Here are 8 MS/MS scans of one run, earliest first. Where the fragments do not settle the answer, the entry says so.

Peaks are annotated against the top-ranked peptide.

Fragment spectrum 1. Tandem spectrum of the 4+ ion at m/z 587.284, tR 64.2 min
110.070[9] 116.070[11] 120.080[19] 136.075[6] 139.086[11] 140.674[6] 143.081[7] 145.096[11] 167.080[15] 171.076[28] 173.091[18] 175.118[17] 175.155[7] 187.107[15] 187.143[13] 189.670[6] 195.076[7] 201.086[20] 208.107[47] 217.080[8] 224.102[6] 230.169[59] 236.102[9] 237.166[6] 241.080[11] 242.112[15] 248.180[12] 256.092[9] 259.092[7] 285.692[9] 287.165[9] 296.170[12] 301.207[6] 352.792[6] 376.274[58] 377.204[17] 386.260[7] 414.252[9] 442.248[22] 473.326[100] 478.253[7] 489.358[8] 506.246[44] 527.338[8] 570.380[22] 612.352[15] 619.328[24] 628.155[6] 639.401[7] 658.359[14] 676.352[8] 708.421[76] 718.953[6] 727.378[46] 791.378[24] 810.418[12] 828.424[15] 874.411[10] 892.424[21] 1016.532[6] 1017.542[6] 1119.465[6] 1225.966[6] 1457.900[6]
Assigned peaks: 376.274 y1 +K(tmt); 473.326 y2 +P; 237.166 y2(2+); 570.380 y3 +P; 285.692 y3(2+); 377.204 b1 +(tmt)-M(ox); 506.246 b2 +E; 619.328 b3 +I; 676.352 b4 +G; 791.378 b5 +D; 892.424 b6 +T; 639.401 y4-H3PO4; 442.248 b2-CH4SO; 612.352 b4-CH4SO; 727.378 b5-CH4SO; 828.424 b6-CH4SO; 874.411 b6-H2O; 478.253 a2; 230.169 tag ion
Call: (tmt)-M(ox)EIGDTLSTAEESS(ph)PPK(tmt), probability 0.80; or (tmt)-M(ox)EIGDTLSTAEES(ph)SPPK(tmt), probability 0.10; or (tmt)-M(ox)EIGDTLS(ph)TAEESSPPK(tmt), probability 0.05

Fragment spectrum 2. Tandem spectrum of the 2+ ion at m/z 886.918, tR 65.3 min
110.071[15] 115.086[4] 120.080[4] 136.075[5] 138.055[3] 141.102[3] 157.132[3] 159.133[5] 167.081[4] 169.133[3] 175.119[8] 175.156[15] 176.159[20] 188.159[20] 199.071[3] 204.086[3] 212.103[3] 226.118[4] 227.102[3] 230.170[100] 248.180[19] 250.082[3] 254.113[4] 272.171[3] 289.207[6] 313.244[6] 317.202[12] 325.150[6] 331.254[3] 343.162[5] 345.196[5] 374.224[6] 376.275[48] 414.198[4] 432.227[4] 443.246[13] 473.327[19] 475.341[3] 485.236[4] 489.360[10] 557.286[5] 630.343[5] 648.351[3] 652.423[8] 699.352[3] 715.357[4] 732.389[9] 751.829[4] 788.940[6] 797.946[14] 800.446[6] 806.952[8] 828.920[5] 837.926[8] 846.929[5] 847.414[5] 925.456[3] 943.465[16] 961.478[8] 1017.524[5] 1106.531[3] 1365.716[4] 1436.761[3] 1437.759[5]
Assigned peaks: 376.275 y1 +K(tmt); 489.360 y2 +I; 732.389 y3 +Y(ph); 847.414 y4 +D; 1017.524 y6 +GL; 317.202 b1 +(tmt)-S; 374.224 b2 +G; 443.246 b3-H3PO4; 557.286 b4-H3PO4; 715.357 b6-H3PO4; 943.465 b8-H3PO4; 289.207 a1; 837.926 parent-H3PO4(2+); 136.075 Imm-Y; 230.170 tag ion
Call: (tmt)-SGS(ph)NTGLDY(ph)IK(tmt), probability 0.95

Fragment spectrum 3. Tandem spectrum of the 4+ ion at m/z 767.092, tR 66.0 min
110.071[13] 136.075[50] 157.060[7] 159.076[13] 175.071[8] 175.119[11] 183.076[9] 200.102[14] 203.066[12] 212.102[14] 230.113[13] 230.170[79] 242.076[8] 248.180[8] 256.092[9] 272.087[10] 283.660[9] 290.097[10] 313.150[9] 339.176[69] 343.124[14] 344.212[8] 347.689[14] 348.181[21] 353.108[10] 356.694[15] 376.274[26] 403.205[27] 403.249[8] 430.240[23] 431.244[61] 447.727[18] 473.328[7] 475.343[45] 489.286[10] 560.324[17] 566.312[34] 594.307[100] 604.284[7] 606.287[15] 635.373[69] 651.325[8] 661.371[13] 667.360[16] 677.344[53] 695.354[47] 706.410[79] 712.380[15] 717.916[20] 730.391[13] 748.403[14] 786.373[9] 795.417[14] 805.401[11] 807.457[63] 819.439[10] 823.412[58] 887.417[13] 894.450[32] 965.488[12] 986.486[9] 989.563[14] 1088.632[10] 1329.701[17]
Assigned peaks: 475.343 y2 +K(tmt)V; 635.373 y3 +C(cam); 706.410 y4 +A; 807.457 y5 +T; 651.325 y9(2+); 344.212 b2 +(tmt)-GG; 431.244 b3 +S; 594.307 b4 +Y; 695.354 b5 +T; 823.412 b6 +Q; 894.450 b7 +A; 965.488 b8 +A; 989.563 y7-H3PO4; 1088.632 y8-H3PO4; 677.344 b5-H2O; 805.401 b6-H2O; 403.249 a3; 566.312 a4; 667.360 a5; 795.417 a6; 159.076 internal-SA; 175.071 internal-SD-CO; 200.102 internal-QA; 203.066 internal-SD; 212.102 internal-TQ-H2O; 230.113 internal-TQ; 272.087 internal-SDS-H2O; 290.097 internal-SDS; 136.075 Imm-Y; 230.170 tag ion
Call: (tmt)-GGSYTQAAS(ph)SDSAQGSDVS(ph)LTAC(cam)K(tmt)V, probability 0.35; or (tmt)-GGSYTQAASS(ph)DSAQGSDVS(ph)LTAC(cam)K(tmt)V, probability 0.20; or (tmt)-GGSYTQAASSDSAQGS(ph)DVS(ph)LTAC(cam)K(tmt)V, probability 0.20; or (tmt)-GGSYTQAASSDS(ph)AQGSDVS(ph)LTAC(cam)K(tmt)V, probability 0.15

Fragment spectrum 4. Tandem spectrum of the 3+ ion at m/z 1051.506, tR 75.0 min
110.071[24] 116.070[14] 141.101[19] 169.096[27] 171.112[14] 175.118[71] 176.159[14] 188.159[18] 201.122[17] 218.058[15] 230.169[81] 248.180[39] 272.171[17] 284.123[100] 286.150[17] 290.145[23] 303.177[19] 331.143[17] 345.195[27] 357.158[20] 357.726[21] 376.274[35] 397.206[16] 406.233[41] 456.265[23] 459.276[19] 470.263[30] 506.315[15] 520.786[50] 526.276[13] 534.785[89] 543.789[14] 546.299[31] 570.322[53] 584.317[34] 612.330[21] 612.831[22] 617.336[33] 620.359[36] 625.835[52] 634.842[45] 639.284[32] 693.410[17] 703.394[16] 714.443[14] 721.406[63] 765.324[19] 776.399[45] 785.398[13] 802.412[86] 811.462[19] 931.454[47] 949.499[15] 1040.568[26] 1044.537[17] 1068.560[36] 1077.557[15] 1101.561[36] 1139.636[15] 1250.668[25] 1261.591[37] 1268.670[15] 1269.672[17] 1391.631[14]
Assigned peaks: 175.118 y1 +R; 303.177 y2 +Q; 546.299 y5 +GSV; 617.336 y6 +A; 802.412 y8 +GQ; 931.454 y9 +E; 1044.537 y10 +L; 1101.561 y11 +G; 1261.591 y12 +C(cam); 345.195 b1 +(tmt)-D; 286.150 y2-NH3; 612.330 b3-NH3; 811.462 b5-H3PO4; 406.233 b5-H3PO4(2+); 470.263 b6-H3PO4(2+); 1068.560 b7-H3PO4; 534.785 b7-H3PO4(2+); 584.317 b8-H3PO4(2+); 1268.670 b9-H3PO4; 634.842 b9-H3PO4(2+); 776.399 b12-H3PO4(2+); 141.101 internal-PA-CO; 169.096 internal-PA; 171.112 internal-GL; 201.122 internal-VT; 218.058 internal-C(cam)G; 284.123 internal-PAD; 331.143 internal-C(cam)GL; 397.206 internal-PADL; 230.169 tag ion; 1269.672 b9-H3PO4 iso1
Call: (tmt)-DRQLS(ph)QEVTPADLEC(cam)GLEGQAGSVQR, probability 0.99

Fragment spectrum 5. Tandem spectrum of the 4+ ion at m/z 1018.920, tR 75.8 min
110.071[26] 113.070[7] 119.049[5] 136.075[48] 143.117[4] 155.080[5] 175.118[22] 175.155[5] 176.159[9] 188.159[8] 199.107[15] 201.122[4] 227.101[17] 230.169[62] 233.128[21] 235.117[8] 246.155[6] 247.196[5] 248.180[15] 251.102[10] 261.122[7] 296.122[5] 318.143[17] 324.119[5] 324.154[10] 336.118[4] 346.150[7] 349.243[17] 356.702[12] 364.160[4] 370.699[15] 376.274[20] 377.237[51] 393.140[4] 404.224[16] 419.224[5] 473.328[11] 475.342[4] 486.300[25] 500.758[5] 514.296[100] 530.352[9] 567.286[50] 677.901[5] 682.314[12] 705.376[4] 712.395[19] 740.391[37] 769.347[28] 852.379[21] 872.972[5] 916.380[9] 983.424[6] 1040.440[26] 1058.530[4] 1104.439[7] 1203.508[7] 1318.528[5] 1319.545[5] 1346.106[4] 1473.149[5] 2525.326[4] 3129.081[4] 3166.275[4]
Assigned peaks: 175.118 y1 +R; 246.155 y2 +A; 404.224 y4 +GT; 567.286 y5 +Y; 682.314 y6 +D; 769.347 y7 +S; 916.380 y8 +M(ox); 1104.439 y10 +GM; 377.237 b1 +(tmt)-F; 514.296 b2 +H; 740.391 b4 +PE; 370.699 b4(2+); 419.224 b5(2+) +P; 500.758 b6(2+) +Y; 852.379 y8-CH4SO; 983.424 y9-CH4SO; 1040.440 y10-CH4SO; 1203.508 y11-CH4SO; 1318.528 y12-CH4SO; 349.243 a1; 486.300 a2; 712.395 a4; 199.107 internal-PE-CO; 227.101 internal-PE; 233.128 internal-PY-CO; 235.117 internal-HP; 261.122 internal-PY; 318.143 internal-PYG; 324.154 internal-PEP; 336.118 internal-GYD; 346.150 internal-HPE-H2O; 364.160 internal-HPE; 110.071 Imm-H; 136.075 Imm-Y; 230.169 tag ion
Call: (tmt)-FHPEPYGLEDDQRS(ph)M(ox)GYDDLDYGMM(ox)SDYGTAR, probability 0.30; or (tmt)-FHPEPYGLEDDQRSM(ox)GYDDLDY(ph)GMM(ox)SDYGTAR, probability 0.30; or (tmt)-FHPEPYGLEDDQRSM(ox)GY(ph)DDLDYGMM(ox)SDYGTAR, probability 0.20

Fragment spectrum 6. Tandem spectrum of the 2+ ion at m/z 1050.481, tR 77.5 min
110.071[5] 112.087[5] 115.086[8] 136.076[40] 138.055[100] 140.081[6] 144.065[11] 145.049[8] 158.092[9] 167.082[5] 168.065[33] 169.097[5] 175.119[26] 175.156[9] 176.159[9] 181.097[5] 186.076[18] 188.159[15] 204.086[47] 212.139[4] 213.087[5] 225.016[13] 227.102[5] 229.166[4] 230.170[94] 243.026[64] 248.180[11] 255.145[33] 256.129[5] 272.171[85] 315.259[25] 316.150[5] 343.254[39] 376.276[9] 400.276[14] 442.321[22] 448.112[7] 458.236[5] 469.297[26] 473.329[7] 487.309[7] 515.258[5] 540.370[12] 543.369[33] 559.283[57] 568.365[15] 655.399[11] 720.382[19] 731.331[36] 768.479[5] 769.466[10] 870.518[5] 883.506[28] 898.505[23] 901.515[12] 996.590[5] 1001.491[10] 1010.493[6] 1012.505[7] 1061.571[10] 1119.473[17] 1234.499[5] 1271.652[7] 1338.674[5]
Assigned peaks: 175.119 y1 +R; 272.171 y2 +P; 458.236 y4 +GE; 559.283 y5 +T; 731.331 y7 +GD; 1119.473 y10 +LC(cam)D; 1234.499 y11 +D; 343.254 b1 +(tmt)-L; 400.276 b2 +G; 487.309 b3 +S; 158.092 y1-NH3; 255.145 y2-NH3; 469.297 b3-H2O; 568.365 b4-H2O; 655.399 b5-H3PO4; 768.479 b6-H3PO4; 883.506 b7-H3PO4; 996.590 b8-H3PO4; 1271.652 b10-H3PO4; 315.259 a1; 1001.491 parent-H3PO4(2+); 448.112 internal-C(cam)DGD; 112.087 Imm-R-NH3; 230.170 tag ion
Call: (tmt)-LGSVS(ph)LDLC(cam)DGDTGEPR, probability 0.50; or (tmt)-LGS(ph)VSLDLC(cam)DGDTGEPR, probability 0.45

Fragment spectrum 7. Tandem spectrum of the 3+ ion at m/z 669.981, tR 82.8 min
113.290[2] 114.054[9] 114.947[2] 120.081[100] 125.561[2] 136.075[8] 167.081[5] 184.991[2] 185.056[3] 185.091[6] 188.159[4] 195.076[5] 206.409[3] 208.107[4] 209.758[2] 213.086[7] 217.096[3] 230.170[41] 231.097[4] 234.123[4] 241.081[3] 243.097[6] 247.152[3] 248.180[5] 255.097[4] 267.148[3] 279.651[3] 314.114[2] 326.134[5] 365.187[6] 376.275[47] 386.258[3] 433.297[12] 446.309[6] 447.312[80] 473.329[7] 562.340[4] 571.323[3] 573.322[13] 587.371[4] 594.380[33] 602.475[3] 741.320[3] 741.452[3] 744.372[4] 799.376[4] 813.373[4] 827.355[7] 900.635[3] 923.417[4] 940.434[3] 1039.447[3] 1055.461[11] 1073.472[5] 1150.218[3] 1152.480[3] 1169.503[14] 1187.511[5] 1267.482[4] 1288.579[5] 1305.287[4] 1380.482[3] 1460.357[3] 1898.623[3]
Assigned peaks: 376.275 y1 +K(tmt); 447.312 y2 +A; 594.380 y3 +F; 741.452 y4 +F; 114.054 b1 +(ac)-A; 243.097 b2 +E; 1267.482 b10; 326.134 b3-H3PO4; 827.355 b7-H3PO4; 940.434 b8-H3PO4; 1055.461 b9-H3PO4; 1169.503 b10-H3PO4; 120.081 Imm-F; 230.170 tag ion
Call: (ac)-AET(ph)EERSLDNFFAK(tmt), probability 0.60; or (ac)-AETEERS(ph)LDNFFAK(tmt), probability 0.40

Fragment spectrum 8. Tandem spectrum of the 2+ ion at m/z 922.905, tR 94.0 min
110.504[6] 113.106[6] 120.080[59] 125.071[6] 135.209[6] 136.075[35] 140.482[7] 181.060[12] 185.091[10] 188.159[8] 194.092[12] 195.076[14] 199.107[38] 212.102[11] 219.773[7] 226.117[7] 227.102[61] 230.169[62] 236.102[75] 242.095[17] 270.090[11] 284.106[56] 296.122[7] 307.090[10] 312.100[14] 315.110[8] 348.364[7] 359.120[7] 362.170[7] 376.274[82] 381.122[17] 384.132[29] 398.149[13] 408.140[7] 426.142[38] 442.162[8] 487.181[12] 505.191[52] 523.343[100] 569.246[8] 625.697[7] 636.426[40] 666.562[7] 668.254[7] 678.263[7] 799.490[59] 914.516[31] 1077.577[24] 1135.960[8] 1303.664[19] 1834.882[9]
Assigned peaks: 376.274 y1 +K(tmt); 523.343 y2 +F; 636.426 y3 +L; 799.490 y4 +Y; 914.516 y5 +D; 1077.577 y6 +Y; 1303.664 y8 +PE; 408.140 internal-EYD; 442.162 internal-YDY; 505.191 internal-PEYD; 668.254 internal-PEYDY; 120.080 Imm-F; 136.075 Imm-Y; 230.169 tag ion
Call: (ac)-S(ph)SMNPEYDYLFK(tmt), probability 0.50; or (ac)-SS(ph)MNPEYDYLFK(tmt), probability 0.45

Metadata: The sample originates from Homo sapiens. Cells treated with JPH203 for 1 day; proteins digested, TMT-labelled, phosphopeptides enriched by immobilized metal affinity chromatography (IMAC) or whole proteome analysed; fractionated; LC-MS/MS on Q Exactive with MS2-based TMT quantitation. Sample conditions: strain: KKU-213; material: biliary tract cancer cells; extract: IMAC phosphopeptide enrichment. Digested with trypsin. Acquisition instrument: Q Exactive.